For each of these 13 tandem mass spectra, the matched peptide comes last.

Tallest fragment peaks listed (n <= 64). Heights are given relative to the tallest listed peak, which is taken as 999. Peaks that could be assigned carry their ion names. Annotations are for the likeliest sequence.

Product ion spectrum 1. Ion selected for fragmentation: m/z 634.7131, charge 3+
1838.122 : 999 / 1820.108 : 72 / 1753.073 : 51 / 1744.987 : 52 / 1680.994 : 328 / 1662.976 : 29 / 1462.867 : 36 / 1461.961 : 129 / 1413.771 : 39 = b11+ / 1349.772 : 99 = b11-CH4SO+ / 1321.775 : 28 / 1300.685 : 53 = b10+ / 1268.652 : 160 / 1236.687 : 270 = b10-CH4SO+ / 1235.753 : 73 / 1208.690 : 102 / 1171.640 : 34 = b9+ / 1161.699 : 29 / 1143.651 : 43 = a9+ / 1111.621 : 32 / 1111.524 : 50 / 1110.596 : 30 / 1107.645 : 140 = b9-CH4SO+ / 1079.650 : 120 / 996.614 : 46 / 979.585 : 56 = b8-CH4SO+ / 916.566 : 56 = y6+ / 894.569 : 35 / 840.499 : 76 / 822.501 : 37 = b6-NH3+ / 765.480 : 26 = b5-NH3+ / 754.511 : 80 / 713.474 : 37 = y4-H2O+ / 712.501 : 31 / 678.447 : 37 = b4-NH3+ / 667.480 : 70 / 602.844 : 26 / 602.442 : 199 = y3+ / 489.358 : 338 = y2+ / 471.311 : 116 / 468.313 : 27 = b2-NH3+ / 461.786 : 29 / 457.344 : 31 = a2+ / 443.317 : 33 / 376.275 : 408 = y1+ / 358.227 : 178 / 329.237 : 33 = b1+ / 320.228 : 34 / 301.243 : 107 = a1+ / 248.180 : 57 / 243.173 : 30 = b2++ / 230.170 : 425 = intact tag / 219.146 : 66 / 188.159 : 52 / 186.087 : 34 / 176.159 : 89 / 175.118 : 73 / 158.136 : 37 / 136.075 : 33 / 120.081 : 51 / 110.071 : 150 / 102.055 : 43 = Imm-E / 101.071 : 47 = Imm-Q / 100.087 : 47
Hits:
1. [+229.1629]-VRPISGM[+15.9949]GQELLK[+229.1629] (firm)

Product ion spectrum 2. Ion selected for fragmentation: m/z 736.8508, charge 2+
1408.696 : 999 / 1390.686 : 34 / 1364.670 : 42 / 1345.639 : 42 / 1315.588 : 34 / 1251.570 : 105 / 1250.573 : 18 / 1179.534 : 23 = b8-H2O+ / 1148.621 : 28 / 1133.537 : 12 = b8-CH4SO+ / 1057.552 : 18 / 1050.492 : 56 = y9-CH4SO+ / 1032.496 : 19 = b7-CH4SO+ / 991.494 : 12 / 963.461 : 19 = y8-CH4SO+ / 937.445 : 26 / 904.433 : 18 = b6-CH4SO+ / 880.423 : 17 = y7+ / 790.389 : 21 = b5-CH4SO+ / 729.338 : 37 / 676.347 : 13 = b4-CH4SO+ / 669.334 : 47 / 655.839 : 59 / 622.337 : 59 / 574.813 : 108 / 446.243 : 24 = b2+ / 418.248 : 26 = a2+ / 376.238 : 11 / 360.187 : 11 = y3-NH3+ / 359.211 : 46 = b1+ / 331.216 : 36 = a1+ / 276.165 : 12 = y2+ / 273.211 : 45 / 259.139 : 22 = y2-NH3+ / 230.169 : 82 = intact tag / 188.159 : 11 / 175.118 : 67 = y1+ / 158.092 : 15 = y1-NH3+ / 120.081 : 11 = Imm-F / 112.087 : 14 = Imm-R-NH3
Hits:
1. [+229.1629]-ESM[+15.9949]FNNQTTR (good)

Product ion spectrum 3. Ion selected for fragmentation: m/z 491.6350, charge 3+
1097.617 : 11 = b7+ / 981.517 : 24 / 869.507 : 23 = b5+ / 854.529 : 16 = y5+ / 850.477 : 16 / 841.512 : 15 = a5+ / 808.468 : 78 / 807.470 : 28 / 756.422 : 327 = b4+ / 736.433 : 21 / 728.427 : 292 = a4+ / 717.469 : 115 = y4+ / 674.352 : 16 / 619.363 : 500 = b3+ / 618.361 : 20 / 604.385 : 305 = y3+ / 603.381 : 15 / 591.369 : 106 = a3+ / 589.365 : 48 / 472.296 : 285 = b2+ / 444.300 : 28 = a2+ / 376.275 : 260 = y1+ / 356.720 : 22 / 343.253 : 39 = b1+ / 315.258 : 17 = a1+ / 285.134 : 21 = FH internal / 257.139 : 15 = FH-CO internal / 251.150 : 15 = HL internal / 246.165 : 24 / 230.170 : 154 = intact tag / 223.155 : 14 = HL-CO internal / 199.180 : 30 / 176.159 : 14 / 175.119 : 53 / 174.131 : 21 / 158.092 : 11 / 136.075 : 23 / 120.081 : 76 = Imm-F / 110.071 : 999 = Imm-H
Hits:
1. [+229.1629]-LEFHLLDK[+229.1629] (firm)

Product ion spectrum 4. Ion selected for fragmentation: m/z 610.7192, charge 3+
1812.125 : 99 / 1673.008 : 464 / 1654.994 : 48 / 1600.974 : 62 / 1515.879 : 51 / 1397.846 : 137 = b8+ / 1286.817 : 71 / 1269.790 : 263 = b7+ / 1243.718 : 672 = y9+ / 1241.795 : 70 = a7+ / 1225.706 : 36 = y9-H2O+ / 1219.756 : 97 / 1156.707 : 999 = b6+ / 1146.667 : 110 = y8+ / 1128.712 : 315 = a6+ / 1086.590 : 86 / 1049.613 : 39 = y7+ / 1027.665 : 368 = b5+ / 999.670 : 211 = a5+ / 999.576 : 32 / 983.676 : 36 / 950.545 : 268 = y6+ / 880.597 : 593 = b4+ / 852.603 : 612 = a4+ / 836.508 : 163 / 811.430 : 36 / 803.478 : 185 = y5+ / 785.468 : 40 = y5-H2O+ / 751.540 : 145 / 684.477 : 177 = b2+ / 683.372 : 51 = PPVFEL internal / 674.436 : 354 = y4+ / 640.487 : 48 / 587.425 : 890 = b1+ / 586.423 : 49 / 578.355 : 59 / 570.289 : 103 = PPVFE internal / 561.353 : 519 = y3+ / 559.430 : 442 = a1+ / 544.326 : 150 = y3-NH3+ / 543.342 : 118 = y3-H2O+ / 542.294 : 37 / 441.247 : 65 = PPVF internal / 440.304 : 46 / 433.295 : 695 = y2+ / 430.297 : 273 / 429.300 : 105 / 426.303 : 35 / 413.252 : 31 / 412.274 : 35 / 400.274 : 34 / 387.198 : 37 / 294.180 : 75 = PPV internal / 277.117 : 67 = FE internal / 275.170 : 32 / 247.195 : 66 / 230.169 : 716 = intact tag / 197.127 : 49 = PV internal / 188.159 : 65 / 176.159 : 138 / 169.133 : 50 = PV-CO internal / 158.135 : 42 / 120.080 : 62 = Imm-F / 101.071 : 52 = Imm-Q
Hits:
1. [+229.1629]-K[+229.1629]PPVFELQGK[+229.1629] (firm)

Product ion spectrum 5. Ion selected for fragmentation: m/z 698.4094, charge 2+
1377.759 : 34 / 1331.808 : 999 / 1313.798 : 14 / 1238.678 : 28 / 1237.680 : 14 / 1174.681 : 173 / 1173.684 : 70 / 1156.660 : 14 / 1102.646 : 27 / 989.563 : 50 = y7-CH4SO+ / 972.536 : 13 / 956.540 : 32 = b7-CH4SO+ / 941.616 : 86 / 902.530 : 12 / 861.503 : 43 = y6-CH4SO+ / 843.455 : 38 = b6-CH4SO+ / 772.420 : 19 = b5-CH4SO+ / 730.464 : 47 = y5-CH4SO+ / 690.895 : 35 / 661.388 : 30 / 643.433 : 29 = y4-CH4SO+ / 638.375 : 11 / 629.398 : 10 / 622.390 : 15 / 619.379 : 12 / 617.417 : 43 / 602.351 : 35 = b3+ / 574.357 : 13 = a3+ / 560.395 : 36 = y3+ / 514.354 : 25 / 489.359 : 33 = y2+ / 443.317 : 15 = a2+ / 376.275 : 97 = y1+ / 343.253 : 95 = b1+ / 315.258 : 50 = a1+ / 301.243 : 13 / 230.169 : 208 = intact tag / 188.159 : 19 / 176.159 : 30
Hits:
1. [+229.1629]-LQMSM[+15.9949]AIK[+229.1629] (good)

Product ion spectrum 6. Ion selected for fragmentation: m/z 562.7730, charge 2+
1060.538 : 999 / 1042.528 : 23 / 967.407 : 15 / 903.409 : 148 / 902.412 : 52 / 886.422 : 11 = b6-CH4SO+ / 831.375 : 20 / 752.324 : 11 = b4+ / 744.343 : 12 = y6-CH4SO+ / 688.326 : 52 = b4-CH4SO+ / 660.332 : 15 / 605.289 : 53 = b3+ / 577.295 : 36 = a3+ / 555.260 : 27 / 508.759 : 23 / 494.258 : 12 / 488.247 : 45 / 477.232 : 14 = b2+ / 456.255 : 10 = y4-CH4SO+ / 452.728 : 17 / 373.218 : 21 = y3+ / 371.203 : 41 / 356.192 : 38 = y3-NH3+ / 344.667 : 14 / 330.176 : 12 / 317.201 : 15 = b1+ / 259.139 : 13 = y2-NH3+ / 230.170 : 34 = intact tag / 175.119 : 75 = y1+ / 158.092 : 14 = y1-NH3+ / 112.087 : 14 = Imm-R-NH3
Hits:
1. [+229.1629]-SC[+57.0215]QM[+15.9949]PTR (firm)

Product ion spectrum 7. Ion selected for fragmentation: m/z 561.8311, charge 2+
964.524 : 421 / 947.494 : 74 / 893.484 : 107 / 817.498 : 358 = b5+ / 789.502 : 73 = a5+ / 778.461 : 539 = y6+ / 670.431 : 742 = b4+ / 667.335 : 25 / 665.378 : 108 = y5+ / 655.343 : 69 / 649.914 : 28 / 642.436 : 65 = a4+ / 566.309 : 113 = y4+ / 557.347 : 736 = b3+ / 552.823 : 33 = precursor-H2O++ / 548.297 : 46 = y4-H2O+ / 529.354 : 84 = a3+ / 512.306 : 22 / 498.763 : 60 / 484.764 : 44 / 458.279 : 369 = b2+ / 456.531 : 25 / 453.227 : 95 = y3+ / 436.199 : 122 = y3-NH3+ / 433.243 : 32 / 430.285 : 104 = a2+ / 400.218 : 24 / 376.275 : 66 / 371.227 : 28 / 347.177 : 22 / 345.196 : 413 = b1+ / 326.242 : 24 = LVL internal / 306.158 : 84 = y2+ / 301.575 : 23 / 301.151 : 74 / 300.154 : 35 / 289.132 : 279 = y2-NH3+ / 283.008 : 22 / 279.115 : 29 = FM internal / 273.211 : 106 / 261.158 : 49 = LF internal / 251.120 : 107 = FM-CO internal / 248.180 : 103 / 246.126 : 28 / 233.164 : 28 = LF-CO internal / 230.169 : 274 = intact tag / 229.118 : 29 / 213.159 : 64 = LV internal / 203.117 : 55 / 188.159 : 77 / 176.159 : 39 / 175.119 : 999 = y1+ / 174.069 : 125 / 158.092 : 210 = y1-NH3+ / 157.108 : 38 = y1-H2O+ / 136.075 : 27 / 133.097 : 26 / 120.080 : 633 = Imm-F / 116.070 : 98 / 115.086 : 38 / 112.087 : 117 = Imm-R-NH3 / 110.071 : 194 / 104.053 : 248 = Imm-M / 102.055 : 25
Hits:
1. [+229.1629]-DLVLFMR (firm)

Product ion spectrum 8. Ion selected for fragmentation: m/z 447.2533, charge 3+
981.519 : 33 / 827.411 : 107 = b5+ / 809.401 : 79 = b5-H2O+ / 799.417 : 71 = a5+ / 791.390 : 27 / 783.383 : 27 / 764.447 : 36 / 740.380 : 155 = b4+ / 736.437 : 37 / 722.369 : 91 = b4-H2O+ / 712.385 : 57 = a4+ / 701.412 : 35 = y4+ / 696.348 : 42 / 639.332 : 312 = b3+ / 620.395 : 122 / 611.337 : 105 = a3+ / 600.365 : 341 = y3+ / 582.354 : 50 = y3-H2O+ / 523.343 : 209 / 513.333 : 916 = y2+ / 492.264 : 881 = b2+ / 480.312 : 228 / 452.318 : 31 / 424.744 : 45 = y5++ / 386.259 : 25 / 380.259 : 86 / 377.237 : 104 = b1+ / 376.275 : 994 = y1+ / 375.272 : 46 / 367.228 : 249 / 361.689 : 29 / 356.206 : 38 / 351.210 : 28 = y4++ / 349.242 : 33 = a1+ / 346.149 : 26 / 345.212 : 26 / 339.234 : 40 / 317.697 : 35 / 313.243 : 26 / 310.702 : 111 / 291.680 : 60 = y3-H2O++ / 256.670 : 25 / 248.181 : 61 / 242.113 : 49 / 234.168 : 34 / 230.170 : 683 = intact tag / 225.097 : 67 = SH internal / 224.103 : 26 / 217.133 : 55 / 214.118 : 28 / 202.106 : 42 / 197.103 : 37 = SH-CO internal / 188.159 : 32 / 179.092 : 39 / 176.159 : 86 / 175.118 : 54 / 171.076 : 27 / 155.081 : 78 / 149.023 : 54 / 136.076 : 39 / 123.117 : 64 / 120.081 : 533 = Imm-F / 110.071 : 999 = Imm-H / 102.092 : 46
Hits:
1. [+229.1629]-FDFTSHK[+229.1629] (firm)

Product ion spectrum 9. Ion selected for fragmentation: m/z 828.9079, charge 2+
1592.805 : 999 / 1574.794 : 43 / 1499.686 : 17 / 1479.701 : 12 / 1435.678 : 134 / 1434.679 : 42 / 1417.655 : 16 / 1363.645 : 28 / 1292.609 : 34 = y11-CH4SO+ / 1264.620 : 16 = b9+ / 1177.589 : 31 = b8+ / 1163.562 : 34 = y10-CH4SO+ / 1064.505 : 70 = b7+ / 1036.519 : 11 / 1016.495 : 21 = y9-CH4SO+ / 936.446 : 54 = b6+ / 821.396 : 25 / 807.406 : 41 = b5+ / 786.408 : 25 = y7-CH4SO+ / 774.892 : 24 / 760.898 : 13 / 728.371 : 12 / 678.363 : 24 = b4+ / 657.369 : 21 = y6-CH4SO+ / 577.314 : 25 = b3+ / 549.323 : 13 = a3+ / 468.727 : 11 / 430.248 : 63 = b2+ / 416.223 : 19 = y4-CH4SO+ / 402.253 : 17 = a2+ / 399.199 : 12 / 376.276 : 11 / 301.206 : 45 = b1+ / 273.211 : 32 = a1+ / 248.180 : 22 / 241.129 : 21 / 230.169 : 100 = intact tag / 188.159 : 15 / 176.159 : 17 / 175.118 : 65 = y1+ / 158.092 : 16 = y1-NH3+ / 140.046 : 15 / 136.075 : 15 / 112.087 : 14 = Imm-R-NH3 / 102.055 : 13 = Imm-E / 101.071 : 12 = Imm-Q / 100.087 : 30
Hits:
1. [+229.1629]-AEFTEEQISAM[+15.9949]R (firm)

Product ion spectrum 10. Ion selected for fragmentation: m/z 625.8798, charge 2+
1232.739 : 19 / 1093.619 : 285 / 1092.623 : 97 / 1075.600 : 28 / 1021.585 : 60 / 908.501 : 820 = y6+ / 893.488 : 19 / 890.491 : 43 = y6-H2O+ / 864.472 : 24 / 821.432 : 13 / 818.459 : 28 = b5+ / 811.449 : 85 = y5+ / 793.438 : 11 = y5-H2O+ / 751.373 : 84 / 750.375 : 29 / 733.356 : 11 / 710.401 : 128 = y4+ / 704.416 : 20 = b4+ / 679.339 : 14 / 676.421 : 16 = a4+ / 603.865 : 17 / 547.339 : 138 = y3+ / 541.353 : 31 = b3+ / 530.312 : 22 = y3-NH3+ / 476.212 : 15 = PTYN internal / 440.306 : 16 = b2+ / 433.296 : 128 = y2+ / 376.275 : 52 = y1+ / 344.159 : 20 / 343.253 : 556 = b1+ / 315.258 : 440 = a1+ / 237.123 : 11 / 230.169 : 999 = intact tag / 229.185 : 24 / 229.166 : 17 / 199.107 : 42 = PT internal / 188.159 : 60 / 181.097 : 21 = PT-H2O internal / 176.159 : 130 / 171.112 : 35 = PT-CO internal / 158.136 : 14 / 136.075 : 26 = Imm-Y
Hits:
1. [+229.1629]-LPTYNGK[+229.1629] (firm)

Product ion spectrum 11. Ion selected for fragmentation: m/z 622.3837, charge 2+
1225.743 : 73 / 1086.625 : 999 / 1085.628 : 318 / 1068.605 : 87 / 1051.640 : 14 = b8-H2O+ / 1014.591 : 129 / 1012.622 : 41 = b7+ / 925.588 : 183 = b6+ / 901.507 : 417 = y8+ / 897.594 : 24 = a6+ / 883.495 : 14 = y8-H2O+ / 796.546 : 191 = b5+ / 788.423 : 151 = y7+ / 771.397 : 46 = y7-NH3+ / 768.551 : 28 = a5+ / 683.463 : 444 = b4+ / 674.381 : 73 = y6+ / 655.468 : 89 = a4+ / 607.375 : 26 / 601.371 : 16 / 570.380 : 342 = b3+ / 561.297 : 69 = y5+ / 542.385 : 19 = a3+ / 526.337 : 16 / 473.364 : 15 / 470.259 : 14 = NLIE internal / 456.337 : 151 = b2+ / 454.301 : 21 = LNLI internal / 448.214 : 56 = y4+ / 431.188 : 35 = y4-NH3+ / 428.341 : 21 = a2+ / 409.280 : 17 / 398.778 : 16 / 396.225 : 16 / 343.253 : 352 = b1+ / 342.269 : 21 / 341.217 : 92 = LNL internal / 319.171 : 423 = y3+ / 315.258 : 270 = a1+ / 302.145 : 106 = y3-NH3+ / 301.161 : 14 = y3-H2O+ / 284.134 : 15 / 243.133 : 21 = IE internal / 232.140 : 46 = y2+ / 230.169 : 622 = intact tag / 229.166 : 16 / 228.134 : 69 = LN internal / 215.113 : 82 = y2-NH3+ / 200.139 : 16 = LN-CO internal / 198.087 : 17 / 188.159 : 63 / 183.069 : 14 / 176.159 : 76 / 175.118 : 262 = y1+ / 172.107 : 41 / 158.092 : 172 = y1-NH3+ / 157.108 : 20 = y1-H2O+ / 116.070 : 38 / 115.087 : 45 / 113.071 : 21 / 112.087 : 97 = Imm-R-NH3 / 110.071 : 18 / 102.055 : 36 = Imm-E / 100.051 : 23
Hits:
1. [+229.1629]-ILNLIESGR (firm)

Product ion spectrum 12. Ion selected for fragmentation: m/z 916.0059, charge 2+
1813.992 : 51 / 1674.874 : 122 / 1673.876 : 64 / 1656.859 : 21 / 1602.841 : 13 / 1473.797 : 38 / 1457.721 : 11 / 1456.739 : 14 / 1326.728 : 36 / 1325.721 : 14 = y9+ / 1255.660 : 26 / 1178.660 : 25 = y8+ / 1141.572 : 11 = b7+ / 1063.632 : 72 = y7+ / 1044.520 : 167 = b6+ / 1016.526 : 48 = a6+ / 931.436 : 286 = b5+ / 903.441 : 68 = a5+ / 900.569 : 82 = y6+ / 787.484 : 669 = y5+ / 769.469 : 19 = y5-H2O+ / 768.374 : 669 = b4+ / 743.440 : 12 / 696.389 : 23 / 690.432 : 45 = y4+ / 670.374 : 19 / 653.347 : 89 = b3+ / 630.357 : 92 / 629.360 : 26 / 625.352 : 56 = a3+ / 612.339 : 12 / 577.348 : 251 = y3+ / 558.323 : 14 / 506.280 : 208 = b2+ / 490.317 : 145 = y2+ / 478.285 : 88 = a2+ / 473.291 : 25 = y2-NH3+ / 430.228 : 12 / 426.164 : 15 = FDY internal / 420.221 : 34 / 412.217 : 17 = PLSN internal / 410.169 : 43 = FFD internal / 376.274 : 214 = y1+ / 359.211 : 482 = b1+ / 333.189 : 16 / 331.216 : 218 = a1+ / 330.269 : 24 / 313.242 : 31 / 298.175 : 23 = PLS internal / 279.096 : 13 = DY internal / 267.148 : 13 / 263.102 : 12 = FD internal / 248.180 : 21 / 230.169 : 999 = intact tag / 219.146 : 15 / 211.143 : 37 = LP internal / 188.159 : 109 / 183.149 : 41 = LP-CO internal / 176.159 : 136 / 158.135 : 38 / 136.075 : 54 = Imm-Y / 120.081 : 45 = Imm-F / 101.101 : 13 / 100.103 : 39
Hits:
1. [+229.1629]-EFFDYLPLSNK[+229.1629] (firm)

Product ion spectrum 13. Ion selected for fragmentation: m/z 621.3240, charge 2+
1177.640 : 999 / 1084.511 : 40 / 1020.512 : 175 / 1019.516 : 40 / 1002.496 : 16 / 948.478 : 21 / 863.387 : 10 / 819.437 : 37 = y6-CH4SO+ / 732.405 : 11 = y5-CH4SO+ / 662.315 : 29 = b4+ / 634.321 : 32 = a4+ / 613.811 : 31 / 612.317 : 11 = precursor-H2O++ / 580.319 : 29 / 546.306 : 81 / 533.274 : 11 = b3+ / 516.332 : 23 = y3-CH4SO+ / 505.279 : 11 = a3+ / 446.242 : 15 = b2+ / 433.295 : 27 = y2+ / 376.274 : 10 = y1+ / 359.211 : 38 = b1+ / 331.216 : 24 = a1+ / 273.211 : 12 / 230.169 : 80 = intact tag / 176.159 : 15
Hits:
1. [+229.1629]-ESSEM[+15.9949]GK[+229.1629] (good)

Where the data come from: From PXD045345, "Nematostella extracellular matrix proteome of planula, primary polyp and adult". The biological source of the sample is Nematostella vectensis. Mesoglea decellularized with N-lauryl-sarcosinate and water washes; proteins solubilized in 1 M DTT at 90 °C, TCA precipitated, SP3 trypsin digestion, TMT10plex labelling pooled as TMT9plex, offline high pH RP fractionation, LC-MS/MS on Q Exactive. enzyme=trypsin. Spectra were acquired on Q Exactive.